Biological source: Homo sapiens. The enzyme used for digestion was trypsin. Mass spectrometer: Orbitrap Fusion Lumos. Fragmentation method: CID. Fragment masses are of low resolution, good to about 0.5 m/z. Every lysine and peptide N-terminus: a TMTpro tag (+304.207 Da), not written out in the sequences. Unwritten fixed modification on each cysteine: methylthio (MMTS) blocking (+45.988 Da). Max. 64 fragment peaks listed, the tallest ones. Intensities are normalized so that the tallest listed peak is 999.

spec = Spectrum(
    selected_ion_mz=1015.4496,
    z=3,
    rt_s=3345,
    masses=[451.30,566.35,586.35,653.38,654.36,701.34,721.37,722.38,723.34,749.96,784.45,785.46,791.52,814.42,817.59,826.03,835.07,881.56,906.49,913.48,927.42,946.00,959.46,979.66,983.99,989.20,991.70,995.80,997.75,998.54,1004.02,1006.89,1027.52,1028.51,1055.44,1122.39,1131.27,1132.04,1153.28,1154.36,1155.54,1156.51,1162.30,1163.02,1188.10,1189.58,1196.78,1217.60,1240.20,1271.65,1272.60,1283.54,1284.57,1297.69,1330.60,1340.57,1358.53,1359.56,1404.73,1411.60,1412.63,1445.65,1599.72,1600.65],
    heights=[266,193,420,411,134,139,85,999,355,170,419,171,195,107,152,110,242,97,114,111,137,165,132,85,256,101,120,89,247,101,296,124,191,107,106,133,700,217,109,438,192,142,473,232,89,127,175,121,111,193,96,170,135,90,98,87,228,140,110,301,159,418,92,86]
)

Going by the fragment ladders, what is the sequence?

Neutral precursor mass: 3043.327 Da, from m/z 1015.4496 at charge 3+.

Reading from the C-terminal end, the y series starts at water plus a proton (19.018):
y1 451.30: +432.28 = K(+304.21)
y2 566.35: +115.05 = D
y3 653.38: +87.03 = S
y4 784.45: +131.07 = M
y5 913.48: +129.03 = E
y6 1027.52: +114.04 = N
y7 1156.51: +128.99 = E
y8 1271.65: +115.14 = D
y9 1358.53: +86.88 = S
y10 1445.65: +87.12 = S
The gap from the last y ion to the whole peptide (MH+) is 1598.68, which corresponds to a gap of unknown composition

b series read N-terminus first; origin at a proton (1.007):
b(n) 722.38: +721.37 = a gap of unknown composition
b(n) 906.49: +184.11 = a gap (could be A + L/I, or P + S, in either order)
b(n) 1055.44: +148.95 = C(+45.99)
b(n) 1154.36: +98.92 = V
b(n) 1283.54: +129.18 = E
b(n) 1411.60: +128.06 = Q
b(n) 1599.72: +188.12 = a gap (could be G + M, or S + T, in either order)

Result: [721.37 Da][184.11 Da]CVEQ[188.12 Da]SSDENEMSDK, incomplete where a mass is shown.

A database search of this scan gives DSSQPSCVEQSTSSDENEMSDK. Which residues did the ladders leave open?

[+304.2071]-DSSQ weighs 721.357, for the gap of 721.37.
PS weighs 184.085, for the gap of 184.11.
ST weighs 188.080, for the gap of 188.12.
Peptide mass: 3043.319 Da (calculated).

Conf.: almost certain
Fragment ions:
451.30 y1+
566.35 y2+
653.38 y3+
784.45 y4+
913.48 y5+
1027.52 y6+
1156.51 y7+
1271.65 y8+
1358.53 y9+
1445.65 y10+
817.59 y12++
881.56 y13++
946.00 y14++
995.80 y15++
1162.30 y18++
722.38 b4+
906.49 b6+
1055.44 b7+
1154.36 b8+
1283.54 b9+
1411.60 b10+
749.96 b11++
1599.72 b12+
1131.27 b18++
1196.78 b19++
1240.20 b20++
1297.69 b21++
1340.57 y9-H2O+
835.07 b13-H2O++
791.52 b12-H2O++ or a5+
654.36 y3+ iso1
723.34 b4+ iso1
785.46 y4+ iso1
1028.51 y6+ iso1
1155.54 b8+ iso1
1272.60 y8+ iso1
1284.57 b9+ iso1
1359.56 y9+ iso1
1412.63 b10+ iso1
1600.65 b12+ iso1